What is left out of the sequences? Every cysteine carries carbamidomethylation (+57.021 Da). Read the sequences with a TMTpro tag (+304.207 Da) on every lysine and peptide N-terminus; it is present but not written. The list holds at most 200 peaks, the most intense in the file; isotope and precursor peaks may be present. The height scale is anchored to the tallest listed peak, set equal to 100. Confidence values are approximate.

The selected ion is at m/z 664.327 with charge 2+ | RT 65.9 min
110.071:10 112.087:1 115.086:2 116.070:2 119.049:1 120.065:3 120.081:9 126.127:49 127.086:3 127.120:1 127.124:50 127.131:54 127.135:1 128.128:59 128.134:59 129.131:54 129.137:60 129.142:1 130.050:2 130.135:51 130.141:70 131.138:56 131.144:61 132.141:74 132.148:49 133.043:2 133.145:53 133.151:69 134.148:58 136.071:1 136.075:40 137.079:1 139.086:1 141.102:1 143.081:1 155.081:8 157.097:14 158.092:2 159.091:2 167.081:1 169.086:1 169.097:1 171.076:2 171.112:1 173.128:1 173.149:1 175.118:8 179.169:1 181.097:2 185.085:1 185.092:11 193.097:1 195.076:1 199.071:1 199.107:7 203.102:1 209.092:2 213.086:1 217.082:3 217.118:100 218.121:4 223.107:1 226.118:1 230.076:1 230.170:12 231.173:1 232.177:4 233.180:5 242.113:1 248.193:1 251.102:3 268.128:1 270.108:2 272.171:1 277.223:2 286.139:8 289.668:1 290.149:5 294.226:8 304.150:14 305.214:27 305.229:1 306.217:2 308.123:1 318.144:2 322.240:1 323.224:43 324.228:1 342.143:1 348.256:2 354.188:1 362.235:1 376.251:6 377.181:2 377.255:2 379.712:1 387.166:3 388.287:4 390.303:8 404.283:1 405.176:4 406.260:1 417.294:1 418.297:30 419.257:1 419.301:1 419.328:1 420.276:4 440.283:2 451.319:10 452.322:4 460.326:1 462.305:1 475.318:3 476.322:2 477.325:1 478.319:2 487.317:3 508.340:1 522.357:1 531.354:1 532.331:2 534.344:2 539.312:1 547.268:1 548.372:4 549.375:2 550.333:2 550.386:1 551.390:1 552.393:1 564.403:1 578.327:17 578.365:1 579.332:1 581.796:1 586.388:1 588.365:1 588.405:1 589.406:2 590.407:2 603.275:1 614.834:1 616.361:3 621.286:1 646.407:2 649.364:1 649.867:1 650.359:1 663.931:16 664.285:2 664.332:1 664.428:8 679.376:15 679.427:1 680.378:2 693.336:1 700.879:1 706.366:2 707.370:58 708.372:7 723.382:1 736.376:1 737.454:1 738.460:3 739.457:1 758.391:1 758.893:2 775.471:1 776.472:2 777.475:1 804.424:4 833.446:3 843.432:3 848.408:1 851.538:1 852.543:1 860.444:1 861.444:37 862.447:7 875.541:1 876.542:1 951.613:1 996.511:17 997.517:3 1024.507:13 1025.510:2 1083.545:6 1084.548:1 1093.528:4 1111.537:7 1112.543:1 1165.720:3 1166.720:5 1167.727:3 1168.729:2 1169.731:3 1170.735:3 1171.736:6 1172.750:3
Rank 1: ICEPGYSPT
Assignment confidence: high
Other candidates: none found
Modifications: only the fixed ones
Explained intensity: 81%
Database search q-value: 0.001
Organism: Homo sapiens
Measured neutral mass: 1326.639 Da
Specificity: one end was not made by the enzyme
Order taken from the database: none
Peak labels: 120.07 (y1+); 126.13 (reporter); 127.09 (PG-CO internal); 127.12 (reporter); 127.12 (reporter); 127.13 (reporter); 127.14 (reporter); 128.13 (reporter); 128.13 (reporter); 129.13 (reporter); 129.14 (reporter); 129.14 (reporter); 130.14 (reporter); 130.14 (reporter); 131.14 (reporter); 131.14 (reporter); 132.14 (reporter); 132.15 (reporter); 133.04 (immonium C(cam)); 133.15 (reporter); 133.15 (reporter); 134.15 (reporter); 136.08 (immonium Y); 137.08 (immonium Y isotope); 155.08 (PG internal); 157.10 (SP-CO internal); 167.08 (SP-H2O internal); 185.09 (SP internal); 199.11 (y2-H2O+); 217.12 (y2+); 218.12 (y2+ isotope); 223.11 (YS-CO internal); 251.10 (YS internal); 286.14 (y3-H2O+); 304.15 (y3+); 305.21 (intact tag); 306.22 (intact tag isotope); 308.12 (GYS internal); 318.14 (PGY internal); 390.30 (a1+); 405.18 (PGYS internal); 418.30 (b1+); 419.30 (b1+ isotope); 550.33 (a2+); 578.33 (b2+); 579.33 (b2+ isotope); 603.28 (y6-H2O+); 621.29 (y6+); 664.33 (parent++); 679.38 (a3+); 680.38 (a3+ isotope); 707.37 (b3+); 708.37 (b3+ isotope); 804.42 (b4+); 833.45 (a5+); 843.43 (b5-H2O+); 861.44 (b5+); 862.45 (b5+ isotope); 996.51 (a6+); 997.52 (a6+ isotope); 1024.51 (b6+); 1025.51 (b6+ isotope); 1083.55 (a7+); 1084.55 (a7+ isotope); 1093.53 (b7-H2O+); 1111.54 (b7+); 1112.54 (b7+ isotope)

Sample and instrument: This sample is of Homo sapiens origin. Proteolytic enzyme: trypsin. Run on Orbitrap Exploris 480, fragmented with HCD.